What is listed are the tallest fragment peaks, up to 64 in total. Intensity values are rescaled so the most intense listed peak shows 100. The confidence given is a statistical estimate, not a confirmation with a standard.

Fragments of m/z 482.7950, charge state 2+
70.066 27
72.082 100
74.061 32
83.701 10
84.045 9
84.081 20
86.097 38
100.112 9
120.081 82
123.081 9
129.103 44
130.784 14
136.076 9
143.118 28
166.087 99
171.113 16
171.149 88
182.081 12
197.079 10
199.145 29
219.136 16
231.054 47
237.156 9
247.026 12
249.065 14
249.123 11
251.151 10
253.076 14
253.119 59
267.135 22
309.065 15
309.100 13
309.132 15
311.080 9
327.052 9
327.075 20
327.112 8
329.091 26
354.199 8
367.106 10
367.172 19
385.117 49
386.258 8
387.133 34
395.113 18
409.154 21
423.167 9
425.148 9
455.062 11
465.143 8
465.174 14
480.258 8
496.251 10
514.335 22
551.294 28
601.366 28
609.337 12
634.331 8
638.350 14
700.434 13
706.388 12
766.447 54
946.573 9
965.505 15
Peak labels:
166.087  y1 +F
253.119  y2 +S
638.350  y6
766.447  y7 +K
199.145  b2 +VV
171.149  a2
72.082  Imm-V
84.081  Imm-K-NH3
86.097  Imm-L/I
120.081  Imm-F
Sequences that fit:
* VVKKGSISF (confidence 0.98)
Modified residues: none
Calculated monoisotopic mass: 963.5753 Da
Explained intensity: 40%
Cleavages seen: 4 of 8
Protein's organism: Homo sapiens
Neutral mass: 963.575 Da
Order not fixed by the main ion series: K4-I7

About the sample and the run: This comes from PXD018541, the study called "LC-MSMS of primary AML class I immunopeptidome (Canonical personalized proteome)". The sample is from Homo sapiens. Experimental condition: material: leukemic blasts; clinical group: acute myeloid leukemia; extract: MHC class I peptides. Peptides analyzed as is, no protease digest. Instrument: Q Exactive HF.